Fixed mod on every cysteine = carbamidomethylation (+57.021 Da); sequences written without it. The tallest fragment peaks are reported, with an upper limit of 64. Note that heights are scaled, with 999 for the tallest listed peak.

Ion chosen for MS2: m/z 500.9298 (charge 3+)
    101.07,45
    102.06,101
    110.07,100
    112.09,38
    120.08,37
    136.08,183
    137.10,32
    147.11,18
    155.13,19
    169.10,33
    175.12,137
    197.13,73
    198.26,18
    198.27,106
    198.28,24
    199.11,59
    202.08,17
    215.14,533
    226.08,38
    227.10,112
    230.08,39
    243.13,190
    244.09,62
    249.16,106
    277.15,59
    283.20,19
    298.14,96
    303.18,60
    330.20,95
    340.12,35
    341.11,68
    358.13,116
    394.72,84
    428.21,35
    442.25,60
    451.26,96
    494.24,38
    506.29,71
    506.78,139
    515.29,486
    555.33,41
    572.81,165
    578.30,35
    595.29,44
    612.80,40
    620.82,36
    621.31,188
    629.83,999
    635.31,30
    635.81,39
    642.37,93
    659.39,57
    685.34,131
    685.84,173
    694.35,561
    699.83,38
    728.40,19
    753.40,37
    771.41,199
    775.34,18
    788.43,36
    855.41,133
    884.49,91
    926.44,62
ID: LENDQIESLRQR
Estimated confidence: 99%
PTMs: none
Molecular formula: C61H105N21O23
Calculated mass: 1499.7692 Da
Precursor error: -1.1 ppm
Intensity explained: 75%
Bond coverage: 9 of 11
Protein: Methionine--tRNA ligase, cytoplasmic (MARS1, P56192)
Residues: 805-816
Protein's organism: Homo sapiens
Residues whose order the peaks leave open: S8-R10
Explained peaks: 101.07: imm(Q) | 102.06: imm(E) | 112.09: imm(R-NH3) | 175.12: y1 | 202.08: int. ND-CO | 215.14: a2 | 226.08: int. EN-H2O | 230.08: int. ND | 243.13: b2 | 244.09: int. EN | 303.18: y2 | 330.20: y5²⁺ | 358.13: int. NDQ | 394.72: y6²⁺ | 442.25: y3-NH3 | 451.26: y7²⁺ | 506.29: y8-H2O²⁺ | 506.78: y8-NH3²⁺ | 515.29: y8²⁺ | 555.33: y4-NH3 | 572.81: y9²⁺ | 620.82: y10-H2O²⁺ | 621.31: y10-NH3²⁺ | 629.83: y10²⁺ | 642.37: y5-NH3 | 659.39: y5 | 685.34: y11-H2O²⁺ | 685.84: y11-H2O²⁺ iso1 | 694.35: y11²⁺ | 771.41: y6-NH3 | 788.43: y6 | 884.49: y7-NH3

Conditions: organism=Homo sapiens. Recorded for this sample: strain: HEK293; material: cells; extract: total proteome; method: SILAC labelling; fraction: 02. The protease used was trypsin. How were the ions fragmented? By HCD.